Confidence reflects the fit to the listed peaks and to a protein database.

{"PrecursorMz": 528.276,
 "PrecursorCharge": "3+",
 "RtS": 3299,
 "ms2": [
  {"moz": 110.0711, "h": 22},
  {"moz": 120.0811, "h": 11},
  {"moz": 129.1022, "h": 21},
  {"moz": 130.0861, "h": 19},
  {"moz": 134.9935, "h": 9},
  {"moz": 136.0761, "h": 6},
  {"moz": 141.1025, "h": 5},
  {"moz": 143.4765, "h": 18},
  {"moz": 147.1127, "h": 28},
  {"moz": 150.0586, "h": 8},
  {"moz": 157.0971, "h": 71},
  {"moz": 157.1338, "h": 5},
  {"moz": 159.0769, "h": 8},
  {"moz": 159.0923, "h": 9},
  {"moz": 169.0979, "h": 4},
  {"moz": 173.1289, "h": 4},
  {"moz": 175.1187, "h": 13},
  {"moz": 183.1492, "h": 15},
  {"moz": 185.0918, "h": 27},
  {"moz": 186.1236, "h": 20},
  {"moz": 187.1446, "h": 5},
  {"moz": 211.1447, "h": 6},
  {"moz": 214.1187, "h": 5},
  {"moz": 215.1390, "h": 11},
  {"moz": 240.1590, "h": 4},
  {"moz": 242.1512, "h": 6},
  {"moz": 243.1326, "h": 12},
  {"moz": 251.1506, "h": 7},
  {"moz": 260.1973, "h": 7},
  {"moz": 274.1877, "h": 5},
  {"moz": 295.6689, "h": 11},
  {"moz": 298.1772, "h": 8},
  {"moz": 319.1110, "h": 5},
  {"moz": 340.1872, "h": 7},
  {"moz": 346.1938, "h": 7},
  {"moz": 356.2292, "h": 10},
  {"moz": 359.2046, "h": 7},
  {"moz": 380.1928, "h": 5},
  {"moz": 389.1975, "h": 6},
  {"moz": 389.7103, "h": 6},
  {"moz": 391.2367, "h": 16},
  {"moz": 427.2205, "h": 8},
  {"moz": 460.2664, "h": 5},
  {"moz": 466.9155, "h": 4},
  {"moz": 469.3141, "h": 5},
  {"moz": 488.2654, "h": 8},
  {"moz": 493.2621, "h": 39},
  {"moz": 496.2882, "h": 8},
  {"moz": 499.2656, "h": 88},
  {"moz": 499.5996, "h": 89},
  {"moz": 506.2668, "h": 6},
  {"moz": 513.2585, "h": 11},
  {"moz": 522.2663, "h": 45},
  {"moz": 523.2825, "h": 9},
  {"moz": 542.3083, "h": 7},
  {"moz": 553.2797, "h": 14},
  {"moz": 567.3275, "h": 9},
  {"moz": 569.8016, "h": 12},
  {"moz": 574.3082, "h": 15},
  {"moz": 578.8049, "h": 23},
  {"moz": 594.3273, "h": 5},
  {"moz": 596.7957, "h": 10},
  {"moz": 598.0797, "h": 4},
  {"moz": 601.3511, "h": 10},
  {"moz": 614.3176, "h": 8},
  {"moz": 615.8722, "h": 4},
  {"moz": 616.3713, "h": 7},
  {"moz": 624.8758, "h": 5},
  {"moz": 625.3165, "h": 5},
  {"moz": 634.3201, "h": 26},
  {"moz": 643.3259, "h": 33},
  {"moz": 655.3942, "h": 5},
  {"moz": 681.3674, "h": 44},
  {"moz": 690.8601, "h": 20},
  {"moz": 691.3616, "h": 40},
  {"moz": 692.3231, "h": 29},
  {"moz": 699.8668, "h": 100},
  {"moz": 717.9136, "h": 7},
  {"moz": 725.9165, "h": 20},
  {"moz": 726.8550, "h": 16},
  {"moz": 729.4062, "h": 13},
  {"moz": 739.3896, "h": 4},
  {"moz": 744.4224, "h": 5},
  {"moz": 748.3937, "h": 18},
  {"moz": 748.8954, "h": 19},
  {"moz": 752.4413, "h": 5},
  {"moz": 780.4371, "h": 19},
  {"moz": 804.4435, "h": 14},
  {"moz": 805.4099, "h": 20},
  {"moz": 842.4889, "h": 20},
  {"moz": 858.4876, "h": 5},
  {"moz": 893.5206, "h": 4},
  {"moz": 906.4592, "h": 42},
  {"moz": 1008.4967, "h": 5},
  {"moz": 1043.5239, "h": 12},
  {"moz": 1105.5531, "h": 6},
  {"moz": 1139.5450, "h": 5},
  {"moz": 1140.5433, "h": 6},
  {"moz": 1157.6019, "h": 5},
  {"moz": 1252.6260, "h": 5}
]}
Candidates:
- SPLEIHTIE[Carbamidomethyl]DMIK, likely, 80%
- SPLEIHTIED[Carbamidomethyl]MIK, long shot, 5%
The fragments leave the site open.
Protein: Condensin complex subunit dpy-26 (dpy-26, G5EGE9) | Location: 77-89 | Protein's organism: Caenorhabditis elegans | Measured neutral mass: 1581.806 Da
Marked peaks for the first candidate: 110.0711 [imm H], 129.1022 [y1-H2O], 130.0861 [y1-NH3], 147.1127 [y1], 157.0971 [a2], 183.1492 [int(PL-CO)], 185.0918 [b2], 187.1446 [int(TI-CO)], 211.1447 [int(PL)], 215.1390 [int(TI)], 243.1326 [int(LE)], 251.1506 [int(IH)], 260.1973 [y2], 298.1772 [b3], 340.1872 [int(PLE)], 380.1928 [int(EIH)], 389.7103 [b7++], 391.2367 [y3], 427.2205 [b4], 466.9155 [y11+++], 499.2656 [y12+++], 499.5996 [y12+++ isotope], 506.2668 [y4], 513.2585 [y8-H2O++], 522.2663 [y8++], 569.8016 [y9-H2O++], 578.8049 [y9++], 596.7957 [b10++], 634.3201 [y10-H2O++], 643.3259 [y10++], 690.8601 [y11-H2O++], 691.3616 [y11-NH3++], 692.3231 [y5], 699.8668 [y11++], 739.3896 [y12-H2O++], 748.3937 [y12++], 748.8954 [y12++ isotope], 805.4099 [y6], 906.4592 [y7], 1043.5239 [y8]

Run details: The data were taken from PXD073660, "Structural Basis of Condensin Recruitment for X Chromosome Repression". The sample comes from Caenorhabditis elegans. Recorded for this sample: treatment: BS3 cross-linking; dose: 0.5 mM BS3; extract: in-gel trypsin digest of cross-linked bands. Protein cleavage by trypsin. Recorded on Orbitrap Ascend.